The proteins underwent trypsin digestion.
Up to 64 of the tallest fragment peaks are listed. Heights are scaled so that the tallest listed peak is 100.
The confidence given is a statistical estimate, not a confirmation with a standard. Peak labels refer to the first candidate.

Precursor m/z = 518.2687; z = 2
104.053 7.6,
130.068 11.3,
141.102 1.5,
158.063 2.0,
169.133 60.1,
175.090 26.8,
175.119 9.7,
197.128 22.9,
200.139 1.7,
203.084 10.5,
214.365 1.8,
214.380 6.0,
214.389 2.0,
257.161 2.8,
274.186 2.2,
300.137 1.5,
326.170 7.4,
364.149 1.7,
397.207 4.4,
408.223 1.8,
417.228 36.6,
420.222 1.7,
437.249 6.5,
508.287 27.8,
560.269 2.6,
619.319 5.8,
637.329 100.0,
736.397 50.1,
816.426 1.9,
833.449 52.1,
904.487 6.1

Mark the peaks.
104.053 -> imm. M, 169.133 -> internal PV-CO, 175.090 -> a2, 175.119 -> y1, 197.128 -> internal PV, 203.084 -> b2, 257.161 -> y2-NH3, 274.186 -> y2, 300.137 -> b3, 326.170 -> internal PVE, 364.149 -> internal EAY, 397.207 -> internal APVE, 408.223 -> y7-H2O^2, 417.228 -> y7^2, 420.222 -> y3-NH3, 437.249 -> y3, 508.287 -> y4, 560.269 -> internal PVEAY, 619.319 -> y5-H2O, 637.329 -> y5, 736.397 -> y6, 816.426 -> y7-NH3, 833.449 -> y7, 904.487 -> y8

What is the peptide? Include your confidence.
MAPVEAYVR, 0.99